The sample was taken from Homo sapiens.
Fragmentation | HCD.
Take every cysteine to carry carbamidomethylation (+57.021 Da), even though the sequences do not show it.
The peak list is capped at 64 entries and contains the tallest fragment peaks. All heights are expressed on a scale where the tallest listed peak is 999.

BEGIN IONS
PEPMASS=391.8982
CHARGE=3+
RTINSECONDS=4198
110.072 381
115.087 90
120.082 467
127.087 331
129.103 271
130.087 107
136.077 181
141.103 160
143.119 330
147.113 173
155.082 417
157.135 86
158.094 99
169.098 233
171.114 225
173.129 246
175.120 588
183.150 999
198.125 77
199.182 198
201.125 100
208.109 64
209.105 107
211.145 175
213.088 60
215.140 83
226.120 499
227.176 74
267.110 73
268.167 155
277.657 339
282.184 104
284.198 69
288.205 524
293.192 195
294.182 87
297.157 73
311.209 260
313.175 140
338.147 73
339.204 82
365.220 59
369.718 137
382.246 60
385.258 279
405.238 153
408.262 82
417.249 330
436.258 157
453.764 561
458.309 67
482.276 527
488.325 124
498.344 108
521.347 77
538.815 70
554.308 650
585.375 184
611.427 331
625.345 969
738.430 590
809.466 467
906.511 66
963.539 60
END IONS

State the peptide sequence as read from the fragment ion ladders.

Precursor m/z 391.8982 at 3+ works out to 1172.673 Da neutral mass.

Reading the y ions from the C-terminus, with water plus a proton (19.018) as the start:
y1 175.120: +156.102 = R
y2 288.205: +113.085 = L/I
y3 417.249: +129.044 = E
y4 554.308: +137.059 = H
y5 625.345: +71.037 = A
y6 738.430: +113.085 = L/I
y7 809.466: +71.036 = A
y9 963.539: +154.073 = maybe G + P; order not shown
The gap from the last y ion to the whole peptide (MH+) is 210.14, which corresponds to maybe L/I + P; order not shown

b ions: N-terminus first, starting mass one proton (1.007):
b2 211.145: +210.138 = maybe L/I + P; order not shown
b3 268.167: +57.022 = G
b4 365.220: +97.053 = P
b5 436.258: +71.038 = A

From these steps alone: [210.138 Da]GPALAHELR. L = Leu or Ile.

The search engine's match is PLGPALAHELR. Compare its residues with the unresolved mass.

PL accounts for the 210.138 gap (calc. 210.137).
Whole peptide: calculated 1172.667 Da, measured 1172.673.

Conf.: very strong
Explained peaks:
y1 175.12
y2 288.21
y3 417.25
y4 554.31
y4^2 277.66
y5 625.35
y5^2 313.18
y6 738.43
y6^2 369.72
y7 809.47
y7^2 405.24
y8^2 453.76
y9 963.54
y9^2 482.28
y10^2 538.82
b2 211.15
b3 268.17
b4 365.22
b5 436.26
y1-17 158.09
a2 183.15
a5 408.26
GP-28 internal 127.09
PA-28 internal 141.10
LG-28 internal 143.12
GP internal 155.08
PA internal 169.10
LG internal 171.11
AH internal 209.11
GPA internal 226.12
HE internal 267.11
PAL internal 282.18
AHE internal 338.15
LGPA internal 339.20
H immonium 110.07